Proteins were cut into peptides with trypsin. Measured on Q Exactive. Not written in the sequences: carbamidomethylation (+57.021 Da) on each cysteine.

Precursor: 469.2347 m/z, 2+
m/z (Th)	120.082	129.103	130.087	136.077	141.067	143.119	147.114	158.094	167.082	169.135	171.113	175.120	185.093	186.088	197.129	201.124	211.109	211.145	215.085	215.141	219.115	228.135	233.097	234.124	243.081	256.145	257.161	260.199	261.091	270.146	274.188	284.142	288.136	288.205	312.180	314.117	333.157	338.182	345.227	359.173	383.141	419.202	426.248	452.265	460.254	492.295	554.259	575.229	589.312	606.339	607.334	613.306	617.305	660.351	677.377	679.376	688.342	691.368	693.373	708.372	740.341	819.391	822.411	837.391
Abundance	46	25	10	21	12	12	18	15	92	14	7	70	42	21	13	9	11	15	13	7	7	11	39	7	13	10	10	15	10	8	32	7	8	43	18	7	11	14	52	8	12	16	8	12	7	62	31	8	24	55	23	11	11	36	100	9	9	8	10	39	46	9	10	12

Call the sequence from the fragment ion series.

Since the precursor at m/z 469.2347 has charge 2+, its neutral mass is 936.455 Da.

y series | from C-terminus | start H2O + H+ (19.018):
y1 175.120: +156.102 = R
y2 274.188: +99.068 = V
y3 345.227: +71.039 = A
y4 492.295: +147.068 = F
y5 606.339: +114.044 = N
y6 677.377: +71.038 = A
Whole peptide (MH+) minus the last y ion: 260.09 = a mass that would fit E + M

These singly charged ions give only part of the sequence: [gap 260.09]ANFAVR.

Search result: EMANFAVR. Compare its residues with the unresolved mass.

EM weighs 260.083, for the gap of 260.09.
The peptide's calculated mass is 936.449 Da.

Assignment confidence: confident
Peak identities:
* 120.082 = immonium F
* 143.119 = AV-CO internal
* 158.094 = y1-NH3
* 171.113 = AV internal
* 175.120 = y1
* 186.088 = AN internal
* 219.115 = FA internal
* 233.097 = a2
* 243.081 = b2-H2O
* 257.161 = y2-NH3
* 261.091 = b2
* 274.188 = y2
* 314.117 = b3-H2O
* 333.157 = ANF internal
* 345.227 = y3
* 492.295 = y4
* 575.229 = b5-H2O
* 589.312 = y5-NH3
* 606.339 = y5
* 660.351 = y6-NH3
* 677.377 = y6